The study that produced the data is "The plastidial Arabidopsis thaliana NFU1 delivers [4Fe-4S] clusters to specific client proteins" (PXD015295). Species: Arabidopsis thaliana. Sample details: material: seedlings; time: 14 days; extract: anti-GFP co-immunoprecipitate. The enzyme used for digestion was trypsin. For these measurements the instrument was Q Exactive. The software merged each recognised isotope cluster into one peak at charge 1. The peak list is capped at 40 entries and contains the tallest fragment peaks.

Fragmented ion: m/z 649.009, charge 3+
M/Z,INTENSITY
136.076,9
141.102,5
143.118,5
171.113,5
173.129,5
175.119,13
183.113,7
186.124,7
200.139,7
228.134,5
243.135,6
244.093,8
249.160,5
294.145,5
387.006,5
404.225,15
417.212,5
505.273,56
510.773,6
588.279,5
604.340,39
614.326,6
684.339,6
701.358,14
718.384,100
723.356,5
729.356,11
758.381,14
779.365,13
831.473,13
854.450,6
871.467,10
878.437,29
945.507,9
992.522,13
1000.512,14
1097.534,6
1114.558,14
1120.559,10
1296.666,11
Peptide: APFTNGLGLENINVTTQR
Reliability: 0.99
Competing matches: none in contention
Modifications: none | Elemental formula: C84H137N25O28 | Calculated monoisotopic mass: 1944.0065 Da | Intensity explained: 73% | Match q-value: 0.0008
Peak identities:
y1: 175.12
y3: 404.23
y4: 505.27
y5: 604.34
y6: 718.38
y7: 831.47
y8: 945.51
b4: 417.21
b6: 588.28
b7: 701.36
b8: 758.38
b9: 871.47
b10: 1000.51
b11: 1114.56
y11-NH3²⁺: 614.33
b7-NH3: 684.34
b9-NH3: 854.45
b11-NH3: 1097.53
a2: 141.10
internal GL-CO: 143.12
internal GL: 171.11
internal NI-CO: 200.14
internal NI: 228.13
internal LE: 243.14
internal EN: 244.09